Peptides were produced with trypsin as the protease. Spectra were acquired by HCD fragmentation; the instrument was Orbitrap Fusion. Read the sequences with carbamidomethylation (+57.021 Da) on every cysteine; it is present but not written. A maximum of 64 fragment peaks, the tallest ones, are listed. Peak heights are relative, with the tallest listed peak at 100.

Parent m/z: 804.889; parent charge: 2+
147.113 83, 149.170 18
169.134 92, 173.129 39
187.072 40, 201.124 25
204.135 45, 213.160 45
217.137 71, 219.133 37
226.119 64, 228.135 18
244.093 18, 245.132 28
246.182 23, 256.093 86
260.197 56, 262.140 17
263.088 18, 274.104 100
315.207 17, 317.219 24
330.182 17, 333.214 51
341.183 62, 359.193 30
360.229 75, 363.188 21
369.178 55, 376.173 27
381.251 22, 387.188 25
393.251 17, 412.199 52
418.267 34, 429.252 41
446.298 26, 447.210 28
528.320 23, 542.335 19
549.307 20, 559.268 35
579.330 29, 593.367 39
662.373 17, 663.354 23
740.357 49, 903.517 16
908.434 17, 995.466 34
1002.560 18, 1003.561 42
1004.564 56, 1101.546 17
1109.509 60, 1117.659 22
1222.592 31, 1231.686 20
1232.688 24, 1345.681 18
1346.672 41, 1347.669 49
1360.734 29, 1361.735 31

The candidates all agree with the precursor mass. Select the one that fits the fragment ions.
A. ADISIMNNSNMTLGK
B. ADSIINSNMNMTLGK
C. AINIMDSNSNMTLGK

It's B: ADSIINSNMNMTLGK. Matching the b and y ions to the spectrum gives 10 for A, 13 for B and 6 for C.

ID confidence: confident
Labelled peaks: 147.11 [y1+]; 187.07 [b2+]; 204.14 [y2+]; 256.09 [b3-H2O+]; 274.10 [b3+]; 317.22 [y3+]; 359.19 [a4+]; 369.18 [b4-H2O+]; 387.19 [b4+]; 418.27 [y4+]; 549.31 [y5+]; 663.35 [y6+]; 908.43 [y8+]; 995.47 [y9+]; 1109.51 [y10+]; 1222.59 [y11+]